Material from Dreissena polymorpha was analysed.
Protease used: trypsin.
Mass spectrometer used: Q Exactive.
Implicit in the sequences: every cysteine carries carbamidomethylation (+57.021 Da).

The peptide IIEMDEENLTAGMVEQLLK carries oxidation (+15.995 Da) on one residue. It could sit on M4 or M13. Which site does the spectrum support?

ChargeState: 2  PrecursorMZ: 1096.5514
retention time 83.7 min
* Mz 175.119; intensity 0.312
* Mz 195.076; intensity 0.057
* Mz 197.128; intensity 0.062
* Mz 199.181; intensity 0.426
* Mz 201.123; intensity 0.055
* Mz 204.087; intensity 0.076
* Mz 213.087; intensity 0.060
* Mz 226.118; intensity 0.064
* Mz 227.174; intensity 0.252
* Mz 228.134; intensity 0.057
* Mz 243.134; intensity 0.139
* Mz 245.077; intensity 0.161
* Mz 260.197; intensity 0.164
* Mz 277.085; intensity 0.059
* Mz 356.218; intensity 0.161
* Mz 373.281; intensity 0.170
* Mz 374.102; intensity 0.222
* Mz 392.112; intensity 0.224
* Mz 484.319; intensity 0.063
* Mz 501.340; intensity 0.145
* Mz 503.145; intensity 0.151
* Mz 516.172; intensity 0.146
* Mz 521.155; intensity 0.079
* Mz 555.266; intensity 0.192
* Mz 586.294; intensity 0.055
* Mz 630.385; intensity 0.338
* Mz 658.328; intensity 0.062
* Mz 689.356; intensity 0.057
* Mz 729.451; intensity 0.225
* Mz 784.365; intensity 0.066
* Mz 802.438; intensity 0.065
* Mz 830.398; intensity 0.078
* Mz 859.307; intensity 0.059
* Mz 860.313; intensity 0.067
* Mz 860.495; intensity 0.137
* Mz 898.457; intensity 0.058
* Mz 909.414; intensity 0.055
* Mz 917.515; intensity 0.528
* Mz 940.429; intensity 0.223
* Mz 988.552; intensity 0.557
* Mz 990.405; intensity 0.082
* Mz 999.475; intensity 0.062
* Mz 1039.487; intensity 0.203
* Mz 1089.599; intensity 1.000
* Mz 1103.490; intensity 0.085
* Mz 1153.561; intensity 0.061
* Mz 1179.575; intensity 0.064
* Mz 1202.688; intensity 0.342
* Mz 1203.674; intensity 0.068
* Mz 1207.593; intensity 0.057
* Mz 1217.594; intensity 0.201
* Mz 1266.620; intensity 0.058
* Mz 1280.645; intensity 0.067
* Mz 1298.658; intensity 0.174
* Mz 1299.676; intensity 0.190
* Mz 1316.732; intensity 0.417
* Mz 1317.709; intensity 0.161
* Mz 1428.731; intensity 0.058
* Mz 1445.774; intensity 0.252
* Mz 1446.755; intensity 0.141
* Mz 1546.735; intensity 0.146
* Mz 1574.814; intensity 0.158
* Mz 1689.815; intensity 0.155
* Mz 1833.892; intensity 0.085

Answer: M4 (IIEM(ox)DEENLTAGMVEQLLK). The signal assigned to y8 at 917.515, y9 at 988.552 and y10 at 1089.599 is compatible with M4 and not with M13.

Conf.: 90%
Identified fragments: 199.181 a2; 227.174 b2; 228.134 internal-NL; 243.134 internal-IE; 245.077 internal-DE; 260.197 y2; 277.085 internal-EM(ox); 356.218 b3; 373.281 y3; 374.102 internal-EM(ox)D-H2O; 392.112 internal-EM(ox)D; 484.319 y4-NH3; 501.340 y4; 521.155 internal-EM(ox)DE; 630.385 y5; 729.451 y6; 860.495 y7; 917.515 y8; 988.552 y9; 990.405 b8; 1089.599 y10; 1103.490 b9; 1202.688 y11; 1316.732 y12; 1428.731 y13-NH3; 1445.774 y13; 1574.814 y14